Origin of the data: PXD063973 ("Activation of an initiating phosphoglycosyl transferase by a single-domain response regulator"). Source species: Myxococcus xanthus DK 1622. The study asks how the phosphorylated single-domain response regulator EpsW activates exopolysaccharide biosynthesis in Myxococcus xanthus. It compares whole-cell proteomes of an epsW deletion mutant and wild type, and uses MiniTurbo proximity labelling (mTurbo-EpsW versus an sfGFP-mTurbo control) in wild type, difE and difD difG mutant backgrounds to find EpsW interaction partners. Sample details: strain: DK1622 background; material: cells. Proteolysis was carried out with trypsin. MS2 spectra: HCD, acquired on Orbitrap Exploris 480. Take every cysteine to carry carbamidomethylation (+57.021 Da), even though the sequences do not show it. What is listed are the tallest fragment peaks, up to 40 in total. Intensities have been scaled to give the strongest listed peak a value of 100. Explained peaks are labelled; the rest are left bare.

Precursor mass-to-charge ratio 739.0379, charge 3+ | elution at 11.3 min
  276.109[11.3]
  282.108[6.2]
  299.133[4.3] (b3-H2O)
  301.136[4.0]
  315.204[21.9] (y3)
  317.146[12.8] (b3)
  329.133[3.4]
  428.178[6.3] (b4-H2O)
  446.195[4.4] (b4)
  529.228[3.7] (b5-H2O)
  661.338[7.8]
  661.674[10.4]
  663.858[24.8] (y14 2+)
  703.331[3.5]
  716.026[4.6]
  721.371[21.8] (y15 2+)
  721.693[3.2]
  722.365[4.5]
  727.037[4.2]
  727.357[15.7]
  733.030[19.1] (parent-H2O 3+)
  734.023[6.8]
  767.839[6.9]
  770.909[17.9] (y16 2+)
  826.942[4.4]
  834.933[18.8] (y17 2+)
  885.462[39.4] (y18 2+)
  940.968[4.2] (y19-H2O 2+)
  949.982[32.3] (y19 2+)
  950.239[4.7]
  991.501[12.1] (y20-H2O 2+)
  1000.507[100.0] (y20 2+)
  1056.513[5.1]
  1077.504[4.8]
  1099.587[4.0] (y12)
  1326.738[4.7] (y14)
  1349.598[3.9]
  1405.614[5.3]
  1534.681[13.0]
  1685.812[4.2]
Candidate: SQTETQVDARPAATTNGATPAK, highly likely
Elemental formula: C90H151N29O36
Monoisotopic mass: 2214.0877 Da
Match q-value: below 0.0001
Species: Myxococcus xanthus
Measured neutral mass: 2214.092 Da